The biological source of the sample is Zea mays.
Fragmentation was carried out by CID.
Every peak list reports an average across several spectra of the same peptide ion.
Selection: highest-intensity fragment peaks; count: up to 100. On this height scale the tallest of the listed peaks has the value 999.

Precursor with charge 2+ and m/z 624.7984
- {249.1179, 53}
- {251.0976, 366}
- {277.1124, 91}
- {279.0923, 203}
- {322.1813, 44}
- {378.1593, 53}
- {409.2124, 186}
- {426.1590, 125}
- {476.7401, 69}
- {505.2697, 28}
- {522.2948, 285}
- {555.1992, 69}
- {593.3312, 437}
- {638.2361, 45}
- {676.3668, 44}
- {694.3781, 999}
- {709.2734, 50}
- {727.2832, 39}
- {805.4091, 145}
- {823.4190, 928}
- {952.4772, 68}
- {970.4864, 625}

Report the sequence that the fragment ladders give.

The neutral mass of the precursor (m/z 624.7984, 2+) is 1247.582 Da.

For the y series, read from the C-terminus and start from water plus a proton (19.018):
y2 322.1813: +303.1635 = perhaps F + R (order unknown)
y3 409.2124: +87.0311 = S
y4 522.2948: +113.0824 = L/I
y5 593.3312: +71.0364 = A
y6 694.3781: +101.0469 = T
y7 823.4190: +129.0409 = E
y8 970.4864: +147.0674 = F
Delta (MH+ - last y): 278.10 = perhaps D + Y, or F + M (order unknown)

We read the b series from the N-terminus, starting from a proton (1.007):
b2 279.0923: +278.0850 = perhaps D + Y, or M + M(+15.99) (order unknown)
b3 426.1590: +147.0667 = F
b4 555.1992: +129.0402 = E
b6 727.2832: +172.0840 = perhaps A + T (order unknown)

These singly charged ions give only part of the sequence: [278.0850]FETALS[303.1635]. L = Leu or Ile.

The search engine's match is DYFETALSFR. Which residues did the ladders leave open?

278.0850: DY, 278.090 by calculation
303.1635: FR, 303.170 by calculation
Whole peptide: calculated 1247.582 Da, measured 1247.582.

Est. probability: 99%
Peaks accounted for: {"249.1179": "FE-CO internal", "251.0976": "a2", "277.1124": "FE internal", "279.0923": "b2", "322.1813": "y2", "378.1593": "FET internal", "409.2124": "y3", "426.1590": "b3", "476.7401": "y8-H2O++", "505.2697": "y4-NH3", "522.2948": "y4", "555.1992": "b4", "593.3312": "y5", "638.2361": "b5-H2O", "676.3668": "y6-H2O", "694.3781": "y6", "709.2734": "b6-H2O", "727.2832": "b6", "805.4091": "y7-H2O", "823.4190": "y7", "952.4772": "y8-H2O", "970.4864": "y8"}